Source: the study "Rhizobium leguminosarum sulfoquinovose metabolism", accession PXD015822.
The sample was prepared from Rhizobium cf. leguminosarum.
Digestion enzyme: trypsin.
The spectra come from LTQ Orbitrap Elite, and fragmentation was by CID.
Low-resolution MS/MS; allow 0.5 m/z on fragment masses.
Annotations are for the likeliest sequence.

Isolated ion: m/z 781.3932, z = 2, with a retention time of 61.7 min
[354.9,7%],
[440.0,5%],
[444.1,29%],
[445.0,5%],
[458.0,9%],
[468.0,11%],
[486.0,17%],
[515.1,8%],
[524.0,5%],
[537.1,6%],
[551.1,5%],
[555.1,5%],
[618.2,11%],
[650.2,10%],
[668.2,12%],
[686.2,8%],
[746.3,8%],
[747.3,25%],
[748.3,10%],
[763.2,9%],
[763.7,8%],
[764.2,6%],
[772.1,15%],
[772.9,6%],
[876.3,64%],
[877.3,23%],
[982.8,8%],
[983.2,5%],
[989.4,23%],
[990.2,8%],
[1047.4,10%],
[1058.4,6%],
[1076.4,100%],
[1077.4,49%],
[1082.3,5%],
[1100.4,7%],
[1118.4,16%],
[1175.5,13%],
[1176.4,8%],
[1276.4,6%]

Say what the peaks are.
444.1 is y4, 445.0 is y4 isotope, 468.0 is b5-H2O, 486.0 is b5 or y9-H2O 2+, 515.1 is y5, 555.1 is b6-H2O, 618.2 is y6, 668.2 is b7-H2O, 686.2 is b7, 747.3 is y7, 748.3 is y7 isotope, 772.1 is precursor-H2O 2+, 876.3 is y8, 877.3 is y8 isotope, 989.4 is y9, 990.2 is y9 isotope, 1047.4 is b10, 1058.4 is y10-H2O, 1076.4 is y10, 1077.4 is y10 isotope, 1100.4 is b11-H2O, 1118.4 is b11, 1175.5 is y11, 1176.4 is y11 isotope, 1276.4 is y12

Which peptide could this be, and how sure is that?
{"IGDTVSIEECAPISK": "very high, 99%"}